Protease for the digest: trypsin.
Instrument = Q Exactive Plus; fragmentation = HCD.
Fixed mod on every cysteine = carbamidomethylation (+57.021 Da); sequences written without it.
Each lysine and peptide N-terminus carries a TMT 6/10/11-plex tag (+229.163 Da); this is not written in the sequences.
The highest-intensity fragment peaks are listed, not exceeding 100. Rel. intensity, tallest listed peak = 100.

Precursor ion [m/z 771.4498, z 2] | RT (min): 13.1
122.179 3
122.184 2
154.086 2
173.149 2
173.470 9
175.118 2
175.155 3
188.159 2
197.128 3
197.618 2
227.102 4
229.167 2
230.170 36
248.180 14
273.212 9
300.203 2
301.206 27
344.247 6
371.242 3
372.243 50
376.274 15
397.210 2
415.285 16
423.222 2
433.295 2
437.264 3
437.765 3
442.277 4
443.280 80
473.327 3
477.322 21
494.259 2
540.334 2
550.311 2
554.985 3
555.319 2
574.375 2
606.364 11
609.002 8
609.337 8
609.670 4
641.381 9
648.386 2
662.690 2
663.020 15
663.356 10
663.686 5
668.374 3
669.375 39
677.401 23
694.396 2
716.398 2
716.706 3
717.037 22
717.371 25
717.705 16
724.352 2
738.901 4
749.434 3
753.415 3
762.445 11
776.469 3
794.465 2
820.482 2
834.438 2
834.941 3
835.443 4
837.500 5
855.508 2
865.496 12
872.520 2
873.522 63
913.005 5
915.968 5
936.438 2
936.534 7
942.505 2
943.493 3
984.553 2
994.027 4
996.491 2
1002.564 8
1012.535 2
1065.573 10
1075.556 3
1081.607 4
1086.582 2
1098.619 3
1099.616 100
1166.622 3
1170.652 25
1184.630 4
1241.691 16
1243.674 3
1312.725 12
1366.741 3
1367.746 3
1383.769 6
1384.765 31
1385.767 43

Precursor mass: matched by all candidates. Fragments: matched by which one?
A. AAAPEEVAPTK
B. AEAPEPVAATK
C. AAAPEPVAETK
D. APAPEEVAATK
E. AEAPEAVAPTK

Candidate C. Matched ions (b and y): 17 for A, 6 for B, 21 for C, 6 for D and 7 for E.

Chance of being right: 0.99
Peak assignments: {"y_8+": 1099.616, "b_3+": 443.280, "y_6+": 873.522, "b_2+": 372.243, "b_5+": 669.375, "whole tag": 230.170, "b_1+": 301.206, "y_9+": 1170.652, "y_4+": 677.401, "y_2+": 477.322, "a_3+": 415.285, "y_10+": 1241.691, "y_1+": 376.274, "b_7+": 865.496, "prec-H2O++": 762.445, "y_3+": 606.364, "b_9+": 1065.573, "a_1+": 273.212, "a_5+": 641.381, "y_7+": 1002.564, "b_8+": 936.534, "a_2+": 344.247, "a_7+": 837.500, "int PE": 227.102, "y_8-H2O+": 1081.607, "b_10+": 1166.622, "int PV": 197.128, "y_5+": 776.469, "y_6++": 437.264, "y_8++": 550.311, "b_4+": 540.334, "y_6-H2O+": 855.508, "y_7-H2O+": 984.553, "int PEPV": 423.222, "int PEPVA": 494.259, "int EPVA": 397.210}